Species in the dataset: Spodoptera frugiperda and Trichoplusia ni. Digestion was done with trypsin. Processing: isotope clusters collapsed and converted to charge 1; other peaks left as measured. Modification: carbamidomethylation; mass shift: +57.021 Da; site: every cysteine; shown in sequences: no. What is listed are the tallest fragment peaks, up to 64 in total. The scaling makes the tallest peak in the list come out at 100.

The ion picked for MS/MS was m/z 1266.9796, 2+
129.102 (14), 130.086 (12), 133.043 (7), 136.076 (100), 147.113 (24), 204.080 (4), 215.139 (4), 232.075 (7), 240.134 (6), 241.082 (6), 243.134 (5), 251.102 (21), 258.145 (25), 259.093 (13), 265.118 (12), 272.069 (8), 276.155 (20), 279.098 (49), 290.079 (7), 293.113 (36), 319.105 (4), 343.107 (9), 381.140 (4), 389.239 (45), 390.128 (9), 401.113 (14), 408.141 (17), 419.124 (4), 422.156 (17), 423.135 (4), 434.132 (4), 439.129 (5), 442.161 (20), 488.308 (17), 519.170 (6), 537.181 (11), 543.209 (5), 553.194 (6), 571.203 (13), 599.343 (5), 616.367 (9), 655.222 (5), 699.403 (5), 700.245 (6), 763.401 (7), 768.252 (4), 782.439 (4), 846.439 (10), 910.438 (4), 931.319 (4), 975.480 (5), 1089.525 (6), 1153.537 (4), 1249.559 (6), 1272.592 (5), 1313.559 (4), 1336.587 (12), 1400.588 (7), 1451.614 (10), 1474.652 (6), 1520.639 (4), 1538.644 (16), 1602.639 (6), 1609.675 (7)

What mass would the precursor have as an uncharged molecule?
Result 2531.945 Da; calc: (m/z − 1.00728) × 2.

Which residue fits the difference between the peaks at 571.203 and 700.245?
Difference 129.042, in line with glutamate (E) (residue mass 129.043).

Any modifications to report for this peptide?
Yes, the following: oxidation on M14 and oxidation on M15.

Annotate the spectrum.
y1-H2O	129.102
y1-NH3	130.086
immonium C(cam)	133.043
immonium Y	136.076
y1	147.113
int CA-CO	204.080
int LE-CO	215.139
int CA	232.075
int EE-H2O	241.082
int LE	243.134
a2	251.102
y2-H2O	258.145
int EE	259.093
int YE-CO	265.118
int EC-H2O	272.069
y2	276.155
b2	279.098
int EC	290.079
int YE	293.113
int CAS	319.105
y3	389.239
int DYE-H2O	390.128
int EEC-H2O	401.113
int DYE	408.141
int EEC	419.124
int YEE	422.156
int M[Oxidation]M[Oxidation]Q	423.135
int CASD	434.132
b3	442.161
y4	488.308
int DYEE	537.181
a4	543.209
b4-H2O	553.194
b4	571.203
y5-NH3	599.343
y5	616.367
y6-CH4SO	699.403
b5	700.245
y6	763.401
y7-CH4SO	846.439
y7	910.438
b7	931.319
y8-CH4SO	975.480
y9-CH4SO	1089.525
y10-CH4SO	1249.559
y10	1313.559
y11-CH4SO	1336.587
y11	1400.588
y12-CH4SO	1451.614
y13-CH4SO	1538.644
y13	1602.639
y14-CH4SO	1609.675

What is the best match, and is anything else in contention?
YDYEECASDSCNEM[Oxidation]M[Oxidation]QVLEK [0.99]